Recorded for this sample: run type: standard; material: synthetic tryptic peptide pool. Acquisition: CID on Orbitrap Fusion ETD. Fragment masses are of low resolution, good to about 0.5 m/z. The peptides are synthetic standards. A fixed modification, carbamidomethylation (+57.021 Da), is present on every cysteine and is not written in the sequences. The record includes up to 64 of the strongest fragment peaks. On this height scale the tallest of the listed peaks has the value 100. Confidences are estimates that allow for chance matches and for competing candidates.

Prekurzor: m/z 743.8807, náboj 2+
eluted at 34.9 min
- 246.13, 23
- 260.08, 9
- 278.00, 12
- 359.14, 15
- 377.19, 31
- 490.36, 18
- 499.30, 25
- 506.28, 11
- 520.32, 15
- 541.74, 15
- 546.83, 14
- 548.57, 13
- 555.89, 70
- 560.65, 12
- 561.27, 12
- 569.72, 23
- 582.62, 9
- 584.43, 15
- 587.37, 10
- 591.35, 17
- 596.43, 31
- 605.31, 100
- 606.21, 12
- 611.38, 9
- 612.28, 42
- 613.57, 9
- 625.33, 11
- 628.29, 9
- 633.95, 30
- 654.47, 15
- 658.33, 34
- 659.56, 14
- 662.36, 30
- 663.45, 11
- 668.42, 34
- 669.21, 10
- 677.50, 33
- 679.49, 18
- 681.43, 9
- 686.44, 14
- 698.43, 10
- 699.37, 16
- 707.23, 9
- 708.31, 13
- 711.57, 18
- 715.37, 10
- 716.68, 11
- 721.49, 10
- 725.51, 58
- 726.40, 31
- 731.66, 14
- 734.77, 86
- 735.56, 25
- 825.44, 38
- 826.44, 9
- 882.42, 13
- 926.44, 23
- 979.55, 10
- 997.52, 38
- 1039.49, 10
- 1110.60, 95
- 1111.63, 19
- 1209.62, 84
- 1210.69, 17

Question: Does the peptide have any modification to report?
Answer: Modifications to report: none.

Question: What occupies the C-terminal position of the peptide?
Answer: D, aspartate.

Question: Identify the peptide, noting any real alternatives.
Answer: APLHSVGYTALVGSD
How sure: near certain, 99%
Other candidates: -

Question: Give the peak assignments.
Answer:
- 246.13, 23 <n/a>
- 260.08, 9 <y3-H2O>
- 278.00, 12 <y3>
- 359.14, 15 <y4-H2O>
- 377.19, 31 <y4>
- 490.36, 18 <y5>
- 499.30, 25 <n/a>
- 506.28, 11 <b5>
- 520.32, 15 <n/a>
- 541.74, 15 <n/a>
- 546.83, 14 <n/a>
- 548.57, 13 <n/a>
- 555.89, 70 <b11 2+>
- 560.65, 12 <n/a>
- 561.27, 12 <y6>
- 569.72, 23 <n/a>
- 582.62, 9 <n/a>
- 584.43, 15 <n/a>
- 587.37, 10 <b6-H2O>
- 591.35, 17 <n/a>
- 596.43, 31 <n/a>
- 605.31, 100 <b6>
- 606.21, 12 <b6 iso1>
- 611.38, 9 <n/a>
- 612.28, 42 <n/a>
- 613.57, 9 <n/a>
- 625.33, 11 <n/a>
- 628.29, 9 <n/a>
- 633.95, 30 <b13 2+>
- 654.47, 15 <n/a>
- 658.33, 34 <n/a>
- 659.56, 14 <n/a>
- 662.36, 30 <y7>
- 663.45, 11 <y7 iso1>
- 668.42, 34 <n/a>
- 669.21, 10 <n/a>
- 677.50, 33 <b14 2+>
- 679.49, 18 <n/a>
- 681.43, 9 <n/a>
- 686.44, 14 <n/a>
- 698.43, 10 <n/a>
- 699.37, 16 <n/a>
- 707.23, 9 <n/a>
- 708.31, 13 <n/a>
- 711.57, 18 <n/a>
- 715.37, 10 <n/a>
- 716.68, 11 <n/a>
- 721.49, 10 <n/a>
- 725.51, 58 <n/a>
- 726.40, 31 <n/a>
- 731.66, 14 <n/a>
- 734.77, 86 <precursor-H2O 2+>
- 735.56, 25 <n/a>
- 825.44, 38 <y8>
- 826.44, 9 <y8 iso1>
- 882.42, 13 <y9>
- 926.44, 23 <b9>
- 979.55, 10 <b10-H2O>
- 997.52, 38 <b10>
- 1039.49, 10 <n/a>
- 1110.60, 95 <b11>
- 1111.63, 19 <b11 iso1>
- 1209.62, 84 <b12>
- 1210.69, 17 <b12 iso1>

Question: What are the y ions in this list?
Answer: y3, y4, y5, y6, y7, y8 and y9.

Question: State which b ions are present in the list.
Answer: b5, b6, b9, b10, b11, b12, b13 and b14.

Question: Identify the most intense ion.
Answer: m/z 605.31 = b6; the first 6 residues (APLHSV), charge 1+.